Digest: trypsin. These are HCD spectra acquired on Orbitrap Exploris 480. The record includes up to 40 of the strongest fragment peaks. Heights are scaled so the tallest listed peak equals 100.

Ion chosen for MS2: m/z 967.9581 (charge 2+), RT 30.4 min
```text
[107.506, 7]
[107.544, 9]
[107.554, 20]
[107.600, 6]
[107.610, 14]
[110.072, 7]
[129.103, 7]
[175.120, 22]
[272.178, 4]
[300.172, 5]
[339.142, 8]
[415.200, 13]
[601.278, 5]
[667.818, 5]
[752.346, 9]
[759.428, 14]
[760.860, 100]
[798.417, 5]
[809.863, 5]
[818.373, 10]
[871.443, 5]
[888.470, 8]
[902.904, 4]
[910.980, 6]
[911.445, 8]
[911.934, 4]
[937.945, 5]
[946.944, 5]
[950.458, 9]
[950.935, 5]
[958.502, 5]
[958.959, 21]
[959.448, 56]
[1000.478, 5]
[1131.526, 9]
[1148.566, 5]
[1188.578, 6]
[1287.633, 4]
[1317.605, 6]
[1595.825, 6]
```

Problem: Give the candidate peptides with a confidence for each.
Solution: IWDWWMEEGKNRER
Certainty: 99%

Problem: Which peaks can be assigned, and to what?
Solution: 175.120 = y1 +R, 759.428 = y6, 888.470 = y7 +E, 667.818 = y10^2+ +WME, 760.860 = y11^2+ +W, 818.373 = y12^2+ +D, 300.172 = b2 +IW, 415.200 = b3 +D, 601.278 = b4 +W, 871.443 = y7-NH3, 1000.478 = y8-NH3, 1131.526 = y9-NH3, 1317.605 = y10-NH3, 752.346 = y11-NH3^2+, 809.863 = y12-NH3^2+, 902.904 = y13-NH3^2+, 272.178 = a2, 958.959 = parent-H2O^2+, 959.448 = parent-NH3^2+

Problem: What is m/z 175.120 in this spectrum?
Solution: The ion at m/z 175.120 is y1, corresponding to the last residue (R), charge 1+.

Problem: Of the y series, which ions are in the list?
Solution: y1, y6, y7, y10, y11 and y12.

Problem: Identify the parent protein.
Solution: Sulfite reductase, dissimilatory-type subunit alpha (dsvA, P45574, Nitratidesulfovibrio vulgaris), residues 365 to 378.